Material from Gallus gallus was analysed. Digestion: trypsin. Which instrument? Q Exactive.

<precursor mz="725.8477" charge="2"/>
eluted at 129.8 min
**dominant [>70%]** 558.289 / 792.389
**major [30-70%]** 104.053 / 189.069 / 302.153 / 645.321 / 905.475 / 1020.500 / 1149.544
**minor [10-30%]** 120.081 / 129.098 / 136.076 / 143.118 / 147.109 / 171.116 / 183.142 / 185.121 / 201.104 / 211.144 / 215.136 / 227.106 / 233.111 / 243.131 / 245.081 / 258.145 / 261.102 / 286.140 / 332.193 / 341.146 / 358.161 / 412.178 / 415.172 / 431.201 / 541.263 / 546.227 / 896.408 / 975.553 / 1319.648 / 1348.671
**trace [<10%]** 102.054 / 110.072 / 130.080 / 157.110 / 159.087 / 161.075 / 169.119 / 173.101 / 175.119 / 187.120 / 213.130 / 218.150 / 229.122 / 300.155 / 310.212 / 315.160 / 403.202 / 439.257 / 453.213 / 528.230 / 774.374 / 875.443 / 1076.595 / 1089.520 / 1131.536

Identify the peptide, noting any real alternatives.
{"MGLEDLFSPENAK": "firm"}

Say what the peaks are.
102.054: Imm-E
104.053: Imm-M
120.081: Imm-F
161.075: a2
189.069: b2
218.150: y2
300.155: GLE internal
302.153: b3
332.193: y3
341.146: PEN internal
358.161: LED internal
403.202: a4
431.201: b4
541.263: y5-17
546.227: b5
558.289: y5
645.321: y6
774.374: y7-18
792.389: y7
905.475: y8
1020.500: y9
1131.536: y10-18
1149.544: y10
1319.648: y12

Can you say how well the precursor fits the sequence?
The m/z should be 725.8478 in theory, so the error is -0.1 ppm.

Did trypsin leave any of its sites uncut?
The peptide contains none.

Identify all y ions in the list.
y2, y3, y5, y6, y7, y8, y9, y10 and y12.

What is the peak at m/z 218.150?
What appears at m/z 218.150 is y2, namely the last 2 residues (AK), charge 1+.